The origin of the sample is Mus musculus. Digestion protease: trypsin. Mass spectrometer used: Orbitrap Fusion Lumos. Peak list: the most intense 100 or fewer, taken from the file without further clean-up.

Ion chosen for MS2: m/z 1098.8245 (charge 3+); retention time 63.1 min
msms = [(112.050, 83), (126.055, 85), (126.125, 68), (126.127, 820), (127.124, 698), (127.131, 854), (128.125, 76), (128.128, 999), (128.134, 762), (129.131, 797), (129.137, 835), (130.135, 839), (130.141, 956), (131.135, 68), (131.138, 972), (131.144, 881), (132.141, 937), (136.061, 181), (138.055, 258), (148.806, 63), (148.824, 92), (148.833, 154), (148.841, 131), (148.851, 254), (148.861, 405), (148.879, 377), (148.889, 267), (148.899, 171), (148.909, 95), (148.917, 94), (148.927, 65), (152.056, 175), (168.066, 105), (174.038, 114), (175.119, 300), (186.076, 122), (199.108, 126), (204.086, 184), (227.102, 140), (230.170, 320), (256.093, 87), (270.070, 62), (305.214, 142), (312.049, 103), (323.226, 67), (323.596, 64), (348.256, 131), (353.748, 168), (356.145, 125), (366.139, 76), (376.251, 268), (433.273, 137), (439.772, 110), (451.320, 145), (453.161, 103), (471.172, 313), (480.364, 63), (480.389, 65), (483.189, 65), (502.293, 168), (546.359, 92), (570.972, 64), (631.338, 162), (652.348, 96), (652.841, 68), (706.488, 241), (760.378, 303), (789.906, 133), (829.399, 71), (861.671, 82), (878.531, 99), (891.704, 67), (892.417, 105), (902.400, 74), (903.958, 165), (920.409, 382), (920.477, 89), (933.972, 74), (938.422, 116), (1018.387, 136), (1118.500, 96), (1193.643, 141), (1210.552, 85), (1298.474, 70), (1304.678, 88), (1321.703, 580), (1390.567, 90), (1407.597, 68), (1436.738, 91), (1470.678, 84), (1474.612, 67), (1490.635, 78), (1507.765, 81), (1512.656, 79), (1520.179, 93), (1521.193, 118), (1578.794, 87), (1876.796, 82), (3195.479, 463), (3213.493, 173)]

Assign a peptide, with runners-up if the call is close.
[TMTpro]-AGS[Phospho]EEC[Carbamidomethyl]PEEDVEAADQGEEGDVK[TMTpro]R, 99%

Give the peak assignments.
126.125 = tag reporter | 126.127 = tag reporter | 127.124 = tag reporter | 127.131 = tag reporter | 128.125 = tag reporter | 128.128 = tag reporter | 128.134 = tag reporter | 129.131 = tag reporter | 129.137 = tag reporter | 130.135 = tag reporter | 130.141 = tag reporter | 131.135 = tag reporter | 131.138 = tag reporter | 131.144 = tag reporter | 132.141 = tag reporter | 175.119 = y(1) | 305.214 = whole tag | 348.256 = a(1) | 353.748 = y(3)^2 | 356.145 = int(PEE) | 376.251 = b(1) | 433.273 = b(2) | 439.772 = y(5)^2 | 471.172 = int(PEED) | 502.293 = b(3)-H3PO4 | 631.338 = b(4)-H3PO4 | 652.348 = y(9)-H2O^2 | 652.841 = y(9)-NH3^2 | 706.488 = y(3) | 760.378 = b(5)-H3PO4 | 789.906 = y(12)^2 | 878.531 = y(5) | 903.958 = y(14)^2 | 920.409 = b(6)-H3PO4 | 1018.387 = b(6) | 1193.643 = y(8) | 1210.552 = y(19)-NH3^2 | 1304.678 = y(9)-NH3 | 1321.703 = y(9) | 1390.567 = b(10)-H3PO4 | 1436.738 = y(10) | 1507.765 = y(11) | 1578.794 = y(12)

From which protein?
Lysine-specific demethylase 4A (Kdm4a, Q8BW72), residues 364 to 387.

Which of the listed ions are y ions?
y1, y3, y5, y8, y9, y10, y11, y12 and y14.

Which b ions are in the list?
b1, b2 and b6.

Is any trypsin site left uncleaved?
Number missed: 1, directly after K23.